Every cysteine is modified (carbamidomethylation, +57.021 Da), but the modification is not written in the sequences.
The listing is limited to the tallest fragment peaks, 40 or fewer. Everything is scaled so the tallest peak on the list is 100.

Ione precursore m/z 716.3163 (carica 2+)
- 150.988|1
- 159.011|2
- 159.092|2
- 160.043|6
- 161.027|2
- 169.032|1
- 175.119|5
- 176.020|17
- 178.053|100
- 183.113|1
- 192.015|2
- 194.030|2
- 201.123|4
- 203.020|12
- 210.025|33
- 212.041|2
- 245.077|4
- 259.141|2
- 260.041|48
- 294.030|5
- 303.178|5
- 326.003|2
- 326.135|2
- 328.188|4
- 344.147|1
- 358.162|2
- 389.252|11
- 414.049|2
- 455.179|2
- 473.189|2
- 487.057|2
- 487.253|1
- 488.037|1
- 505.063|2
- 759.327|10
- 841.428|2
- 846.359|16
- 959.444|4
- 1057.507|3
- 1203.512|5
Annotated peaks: 175.12 (y1 +R); 303.18 (y2 +Q); 759.33 (y6); 846.36 (y7 +S); 959.44 (y8 +I); 1203.51 (y10 +DE); 344.15 (b3 +EVD); 473.19 (b4 +E); 326.14 (b3-H2O); 455.18 (b4-H2O); 201.12 (a2)
Sequences that fit:
#1 EVDEISPEDDQR: very strong, 99%
Mods: none
Chemical formula: C57H90N16O27
Precursor error: +1.3 ppm
Share of listed intensity explained: 17%
Taxon: Mus musculus
Neutral mass: 1430.618 Da
Order not shown by the fragments: E1-V2, P7-D10

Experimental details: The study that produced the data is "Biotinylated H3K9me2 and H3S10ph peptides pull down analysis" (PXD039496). The biological material was derived from Mus musculus. Recorded for this sample: strain: EGFP-SSC cell line; material: spermatogonial stem cell lysate; treatment: H3K9me2 peptide bait; time: 48 h differentiation co-culture; extract: biotin-streptavidin peptide pull-down, on-bead digest. The digesting enzyme was trypsin. The instrument used was Orbitrap Fusion Lumos. Fragment m/z values are singly charged equivalents where a charge could be assigned, and as recorded otherwise.